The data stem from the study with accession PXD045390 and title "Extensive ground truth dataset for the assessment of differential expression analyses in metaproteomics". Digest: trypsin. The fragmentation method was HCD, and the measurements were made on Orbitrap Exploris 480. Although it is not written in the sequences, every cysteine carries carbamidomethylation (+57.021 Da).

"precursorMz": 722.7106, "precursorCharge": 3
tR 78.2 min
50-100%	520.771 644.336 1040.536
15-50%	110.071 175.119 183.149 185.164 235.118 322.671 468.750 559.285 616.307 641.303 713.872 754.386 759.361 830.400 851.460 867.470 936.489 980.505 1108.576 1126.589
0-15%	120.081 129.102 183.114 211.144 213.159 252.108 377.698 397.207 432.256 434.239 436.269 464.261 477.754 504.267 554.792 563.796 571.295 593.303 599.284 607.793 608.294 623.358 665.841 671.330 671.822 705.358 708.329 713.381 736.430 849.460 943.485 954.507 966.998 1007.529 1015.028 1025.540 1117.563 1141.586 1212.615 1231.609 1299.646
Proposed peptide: HPYTAALLSATPIADPDREK
Certainty: 0.99
PTMs: none | Error: -0.8 ppm | Bonds covered: 13 of 19 | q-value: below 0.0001 | Observed mass: 2165.110 Da | Order taken from the database: Y3-A6, P16-D17, R18-K20
Annotated peaks:
110.071 imm H
129.102 y1-H2O
183.149 internal PI-CO
211.144 internal PI
235.118 b2
322.671 y5(2+)
377.698 b7(2+)
397.207 internal PIAD
432.256 y3
434.239 b8(2+)
468.750 b9-H2O(2+)
477.754 b9(2+)
504.267 b10-H2O(2+)
520.771 y9(2+)
554.792 b11-H2O(2+)
563.796 b11(2+)
571.295 y10(2+)
641.303 b6
644.336 y5
754.386 b7
759.361 y6
830.400 y7
849.460 b8-H2O
867.470 b8
936.489 b9-H2O
943.485 y8
954.507 b9
1007.529 b10-H2O
1015.028 y19(2+)
1025.540 b10
1040.536 y9
1108.576 b11-H2O
1126.589 b11
1141.586 y10
1212.615 y11
1299.646 y12